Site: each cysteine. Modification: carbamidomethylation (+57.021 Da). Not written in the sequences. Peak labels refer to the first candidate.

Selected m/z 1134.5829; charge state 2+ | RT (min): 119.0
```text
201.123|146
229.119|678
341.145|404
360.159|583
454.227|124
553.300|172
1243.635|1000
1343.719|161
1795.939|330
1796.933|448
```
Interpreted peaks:
| m/z | ion |
|---|---|
| 1243.635 | y(12) |
| 1795.939 | y(18) |
| 229.119 | b(2) +EV |
| 360.159 | b(3) +M |
| 201.123 | a(2) |
| 341.145 | int(PAGD) |
| 454.227 | int(PAGDI) |
| 553.300 | int(PAGDIV) |
| 1796.933 | y(18) 13C |
Putative peptide: EVMIPAGDIVPGDVCLLGLGDK [60%]; none of these [40%]

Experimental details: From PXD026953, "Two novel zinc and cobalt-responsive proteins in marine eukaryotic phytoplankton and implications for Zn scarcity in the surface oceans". Conditions of this sample: organism: Thalassiosira pseudonana; strain: CCMP1335; material: whole cells; treatment: cobalt added (no zinc); time: log phase; medium: EDTA-buffered trace metal seawater medium. The protein sample was treated with trypsin for digestion. The instrument was Q Exactive.